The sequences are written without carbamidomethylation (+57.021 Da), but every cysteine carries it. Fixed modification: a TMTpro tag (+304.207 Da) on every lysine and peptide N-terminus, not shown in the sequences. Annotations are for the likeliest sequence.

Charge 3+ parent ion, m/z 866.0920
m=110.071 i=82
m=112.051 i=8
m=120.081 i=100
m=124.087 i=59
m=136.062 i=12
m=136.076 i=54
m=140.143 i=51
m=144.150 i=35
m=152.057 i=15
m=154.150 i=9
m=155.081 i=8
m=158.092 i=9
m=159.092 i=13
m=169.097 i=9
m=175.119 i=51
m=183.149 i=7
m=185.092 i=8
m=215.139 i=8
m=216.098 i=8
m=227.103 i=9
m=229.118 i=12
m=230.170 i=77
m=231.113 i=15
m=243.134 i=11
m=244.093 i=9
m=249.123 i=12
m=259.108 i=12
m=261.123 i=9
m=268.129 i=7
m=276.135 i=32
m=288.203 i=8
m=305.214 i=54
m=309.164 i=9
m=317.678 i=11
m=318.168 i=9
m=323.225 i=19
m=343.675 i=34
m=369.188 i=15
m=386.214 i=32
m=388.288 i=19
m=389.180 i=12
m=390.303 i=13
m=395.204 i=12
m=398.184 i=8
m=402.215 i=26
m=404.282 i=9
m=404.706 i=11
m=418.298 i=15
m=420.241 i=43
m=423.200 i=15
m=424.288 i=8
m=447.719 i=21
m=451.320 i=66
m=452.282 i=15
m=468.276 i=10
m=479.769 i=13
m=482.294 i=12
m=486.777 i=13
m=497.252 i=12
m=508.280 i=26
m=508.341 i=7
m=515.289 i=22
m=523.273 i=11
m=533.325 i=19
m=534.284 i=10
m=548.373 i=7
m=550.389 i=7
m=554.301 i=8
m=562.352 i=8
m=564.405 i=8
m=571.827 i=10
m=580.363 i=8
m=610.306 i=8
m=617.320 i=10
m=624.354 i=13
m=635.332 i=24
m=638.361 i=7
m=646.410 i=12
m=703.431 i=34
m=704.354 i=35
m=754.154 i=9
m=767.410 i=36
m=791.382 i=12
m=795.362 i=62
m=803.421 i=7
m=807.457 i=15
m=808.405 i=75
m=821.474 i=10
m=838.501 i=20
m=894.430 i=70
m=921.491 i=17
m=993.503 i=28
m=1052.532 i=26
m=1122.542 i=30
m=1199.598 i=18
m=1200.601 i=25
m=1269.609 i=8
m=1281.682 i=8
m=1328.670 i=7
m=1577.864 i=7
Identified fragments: imm H (110.071) | imm F (120.081) | y1-NH3 (158.092) | y1 (175.119) | whole tag (305.214) | y3-NH3 (369.188) | y3 (386.214) | y7²⁺ (404.706) | b1 (420.241) | internal-FQF (423.200) | y4 (523.273) | b2 (534.284) | y5 (610.306) | b3-H2O (617.320) | b3 (635.332) | y7-NH3 (791.382) | b4 (795.362) | y7 (808.405) | b5 (894.430) | y8 (921.491) | b6 (993.503) | y9 (1052.532) | b7 (1122.542) | y10 (1199.598) | y10+i (1200.601) | b8 (1269.609)
Putative peptide: DNTCVVEFQFMLPTSHPNR (prob. 99%)
Molecular formula: C107[13C]7H175N29[15N]2O34S2
Calculated monoisotopic mass: 2595.2535 Da
Precursor mass error: +0.3 ppm
Share of listed intensity explained: 41%
Bond coverage: 16 of 18
Taxon: Homo sapiens
Order not fixed by the main ion series: P13-T14, P17-N18

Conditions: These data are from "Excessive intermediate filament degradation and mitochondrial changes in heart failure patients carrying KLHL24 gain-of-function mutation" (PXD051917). Sampled organism(s): Homo sapiens. The digesting enzyme was trypsin. Instrument and fragmentation method: Orbitrap Exploris 480, HCD.